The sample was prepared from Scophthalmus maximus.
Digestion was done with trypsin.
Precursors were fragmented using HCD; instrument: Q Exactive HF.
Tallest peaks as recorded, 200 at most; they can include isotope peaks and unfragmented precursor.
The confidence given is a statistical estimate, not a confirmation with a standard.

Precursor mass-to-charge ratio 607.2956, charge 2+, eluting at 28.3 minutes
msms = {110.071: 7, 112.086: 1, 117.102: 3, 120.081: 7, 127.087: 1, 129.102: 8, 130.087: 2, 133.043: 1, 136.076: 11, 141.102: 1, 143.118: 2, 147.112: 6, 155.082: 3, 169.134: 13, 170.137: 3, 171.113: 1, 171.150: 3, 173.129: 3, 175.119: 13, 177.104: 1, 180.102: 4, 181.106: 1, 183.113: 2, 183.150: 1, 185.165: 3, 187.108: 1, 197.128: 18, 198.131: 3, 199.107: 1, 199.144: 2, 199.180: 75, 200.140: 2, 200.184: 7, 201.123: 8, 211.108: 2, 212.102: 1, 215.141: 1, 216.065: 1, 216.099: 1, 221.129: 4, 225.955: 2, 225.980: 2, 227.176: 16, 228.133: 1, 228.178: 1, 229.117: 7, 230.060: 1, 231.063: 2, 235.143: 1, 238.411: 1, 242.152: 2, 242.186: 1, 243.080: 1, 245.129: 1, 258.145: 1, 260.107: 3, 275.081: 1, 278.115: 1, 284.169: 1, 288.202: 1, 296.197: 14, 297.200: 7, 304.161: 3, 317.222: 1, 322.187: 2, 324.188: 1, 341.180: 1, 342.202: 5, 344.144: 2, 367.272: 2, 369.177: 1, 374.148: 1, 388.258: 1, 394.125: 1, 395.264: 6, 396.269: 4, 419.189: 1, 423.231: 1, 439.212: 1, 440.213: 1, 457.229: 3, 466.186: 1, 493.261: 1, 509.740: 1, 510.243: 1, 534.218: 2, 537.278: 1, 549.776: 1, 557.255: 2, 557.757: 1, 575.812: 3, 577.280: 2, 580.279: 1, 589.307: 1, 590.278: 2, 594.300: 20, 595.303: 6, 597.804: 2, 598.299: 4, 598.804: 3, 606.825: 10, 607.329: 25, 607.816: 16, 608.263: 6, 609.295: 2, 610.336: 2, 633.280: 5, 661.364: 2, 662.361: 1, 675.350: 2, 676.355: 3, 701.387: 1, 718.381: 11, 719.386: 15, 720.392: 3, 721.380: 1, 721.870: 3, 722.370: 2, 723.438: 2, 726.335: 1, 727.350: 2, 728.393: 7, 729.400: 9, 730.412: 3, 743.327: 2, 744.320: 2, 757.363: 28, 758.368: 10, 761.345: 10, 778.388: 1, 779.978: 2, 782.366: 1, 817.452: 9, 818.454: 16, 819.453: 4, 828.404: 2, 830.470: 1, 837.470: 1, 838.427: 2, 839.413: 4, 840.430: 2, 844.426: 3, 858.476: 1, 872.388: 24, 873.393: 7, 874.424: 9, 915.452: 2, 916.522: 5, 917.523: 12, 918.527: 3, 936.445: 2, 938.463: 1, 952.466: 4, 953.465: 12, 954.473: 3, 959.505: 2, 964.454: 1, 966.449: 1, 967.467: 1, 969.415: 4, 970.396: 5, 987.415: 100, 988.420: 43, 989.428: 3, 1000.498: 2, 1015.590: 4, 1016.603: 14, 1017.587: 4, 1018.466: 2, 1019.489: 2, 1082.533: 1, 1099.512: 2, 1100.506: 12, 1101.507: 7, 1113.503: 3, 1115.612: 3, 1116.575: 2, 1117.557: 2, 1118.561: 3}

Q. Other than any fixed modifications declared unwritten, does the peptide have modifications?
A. No reportable modification.

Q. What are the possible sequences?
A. LIDDYGNTFR
Reliability: 0.99

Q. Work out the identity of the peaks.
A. 112.086: immonium R-NH3; 120.081: immonium F; 136.076: immonium Y; 175.119: y1; 199.180: a2; 200.184: a2 isotope; 201.123: internal ID-CO; 216.099: internal NT; 227.176: b2; 228.178: b2 isotope; 229.117: internal ID; 231.063: internal DD; 322.187: y2; 342.202: b3; 344.144: internal IDD; 394.125: internal DDY; 423.231: y3; 457.229: b4; 537.278: y4; 594.300: y5; 595.303: y5 isotope; 757.363: y6; 758.368: y6 isotope; 872.388: y7; 873.393: y7 isotope; 969.415: y8-H2O; 970.396: y8-NH3; 987.415: y8; 988.420: y8 isotope; 989.428: y8 2nd isotope; 1100.506: y9; 1101.507: y9 isotope